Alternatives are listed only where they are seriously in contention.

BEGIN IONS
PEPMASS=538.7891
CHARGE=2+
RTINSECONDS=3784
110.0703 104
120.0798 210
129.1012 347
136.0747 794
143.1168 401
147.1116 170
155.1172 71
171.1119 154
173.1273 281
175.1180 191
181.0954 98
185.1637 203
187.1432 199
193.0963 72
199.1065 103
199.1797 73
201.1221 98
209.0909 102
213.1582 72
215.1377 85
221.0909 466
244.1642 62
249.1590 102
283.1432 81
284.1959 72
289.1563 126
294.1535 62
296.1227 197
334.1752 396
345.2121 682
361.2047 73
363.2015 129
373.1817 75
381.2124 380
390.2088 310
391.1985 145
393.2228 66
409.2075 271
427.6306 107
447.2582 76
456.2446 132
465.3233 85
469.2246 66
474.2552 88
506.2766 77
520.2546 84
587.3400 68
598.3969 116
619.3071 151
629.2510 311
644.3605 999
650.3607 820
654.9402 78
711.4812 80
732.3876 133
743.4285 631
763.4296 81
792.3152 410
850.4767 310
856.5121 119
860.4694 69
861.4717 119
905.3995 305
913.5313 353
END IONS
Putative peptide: EPSLIFTNR (confidence 98%)
Modified residues: none; Intensity explained: 20%; Backbone bonds with an ion: 4 of 8; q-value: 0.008; Protein: Very low-density lipoprotein receptor (VLDLR, P98155); Protein positions: 440-448; Species: Homo sapiens
Fragment matches: 120.0798 = Imm-F, 175.1180 = y1, 199.1065 = a2, 209.0909 = b2-H2O, 296.1227 = b3-H2O, 373.1817 = y3-NH3, 390.2088 = y3, 409.2075 = b4-H2O, 520.2546 = y4-NH3, 650.3607 = y5, 850.4767 = y7
Probable co-eluting peptide: YGLVGLEPTK/2 at m/z 538.80, with 147.1116 = y1, 221.0909 = b2, 334.1752 = b3, 345.2121 = y3, 474.2552 = y4, 587.3400 = y5, 644.3605 = y6, 732.3876 = b7, 743.4285 = y7, 856.5121 = y8, 913.5313 = y9

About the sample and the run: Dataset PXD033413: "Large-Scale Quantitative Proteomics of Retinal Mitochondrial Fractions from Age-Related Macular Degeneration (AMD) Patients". Organism of origin: Homo sapiens. Recorded for this sample: material: retinal pigment epithelium, organelle-enriched fraction; clinical group: early AMD (Minnesota Grading System stage 2). The protease here was trypsin. MS used: Orbitrap Fusion Lumos.